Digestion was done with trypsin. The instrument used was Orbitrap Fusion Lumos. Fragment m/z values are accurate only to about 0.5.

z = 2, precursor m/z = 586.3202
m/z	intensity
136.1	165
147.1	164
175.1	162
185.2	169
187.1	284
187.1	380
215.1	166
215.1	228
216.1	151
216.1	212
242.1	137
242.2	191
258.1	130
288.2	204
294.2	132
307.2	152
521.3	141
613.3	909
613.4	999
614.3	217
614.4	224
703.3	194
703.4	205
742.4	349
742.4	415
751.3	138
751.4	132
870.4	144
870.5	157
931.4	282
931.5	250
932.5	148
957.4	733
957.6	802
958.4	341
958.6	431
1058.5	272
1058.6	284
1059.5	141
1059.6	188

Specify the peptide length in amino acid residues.
A total of 10 residues.

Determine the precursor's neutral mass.
M = (m/z − 1.00728) × 2 = 1170.626 Da.

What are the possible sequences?
#1 ITSQEPVELR | 0.99

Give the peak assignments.
- y(1), 175.1
- a(2), 187.1
- b(2), 215.1
- y(2), 288.2
- y(5)(2+), 307.2
- y(5), 613.4
- y(5) iso1, 614.3
- y(6), 742.4
- y(7), 870.5
- y(8), 957.6
- y(8) iso1, 958.4
- y(9), 1058.6
- y(9) iso1, 1059.5

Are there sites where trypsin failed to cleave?
Count: 0.

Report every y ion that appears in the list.
y1, y2, y5, y6, y7, y8 and y9.

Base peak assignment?
At m/z 613.4: y(5), corresponding to the last 5 residues (PVELR), charge 1+.